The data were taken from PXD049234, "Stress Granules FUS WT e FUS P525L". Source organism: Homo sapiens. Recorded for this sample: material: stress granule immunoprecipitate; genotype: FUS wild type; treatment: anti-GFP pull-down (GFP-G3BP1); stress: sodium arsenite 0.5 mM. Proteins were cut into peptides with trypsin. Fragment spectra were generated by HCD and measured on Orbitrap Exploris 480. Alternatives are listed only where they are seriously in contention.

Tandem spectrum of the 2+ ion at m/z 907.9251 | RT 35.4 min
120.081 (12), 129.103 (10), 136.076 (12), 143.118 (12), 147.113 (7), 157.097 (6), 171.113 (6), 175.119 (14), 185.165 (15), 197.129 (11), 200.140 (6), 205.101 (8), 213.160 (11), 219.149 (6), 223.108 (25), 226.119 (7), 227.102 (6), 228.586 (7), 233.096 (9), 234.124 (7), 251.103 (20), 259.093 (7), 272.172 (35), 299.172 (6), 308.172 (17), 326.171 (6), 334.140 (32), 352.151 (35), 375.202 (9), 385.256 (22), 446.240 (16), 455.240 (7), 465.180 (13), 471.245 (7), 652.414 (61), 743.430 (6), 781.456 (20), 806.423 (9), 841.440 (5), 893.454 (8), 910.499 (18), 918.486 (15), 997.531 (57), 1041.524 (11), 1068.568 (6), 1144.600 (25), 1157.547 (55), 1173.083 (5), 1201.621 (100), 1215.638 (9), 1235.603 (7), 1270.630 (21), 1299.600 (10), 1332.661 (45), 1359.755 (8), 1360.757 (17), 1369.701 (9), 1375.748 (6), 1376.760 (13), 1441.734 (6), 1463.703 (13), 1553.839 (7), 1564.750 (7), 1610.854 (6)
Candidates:
1. SYTMMGFSEEPGIIPR, probability 99%
Calculated mass: 1813.8379 Da; Matched intensity: 61%; Backbone bonds with an ion: 12 of 15; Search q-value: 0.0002; Protein: Kinesin-like protein KIF14 (KIF14, Q15058); Residues: 454-469; Protein's organism: Homo sapiens; Observed mass: 1813.836 Da; Residues whose order the peaks leave open: S1-Y2, P11-I13
Peaks accounted for: 1201.621: y_11; 652.414: y_6; 997.531: y_9; 1332.661: y_12; 352.151: b_3; 272.172: y_2; 334.140: b_3-H2O; 223.108: a_2; 1144.600: y_10; 385.256: y_3; 251.103: b_2; 781.456: y_7; 910.499: y_8; 175.119: y_1; 465.180: b_4-H2O; 1463.703: y_13; 143.118: internal GI-CO; 120.081: Imm-F; 136.076: Imm-Y; 233.096: internal TM; 205.101: internal TM-CO; 1564.750: y_14; 259.093: internal EE; 171.113: internal GI; 227.102: internal EP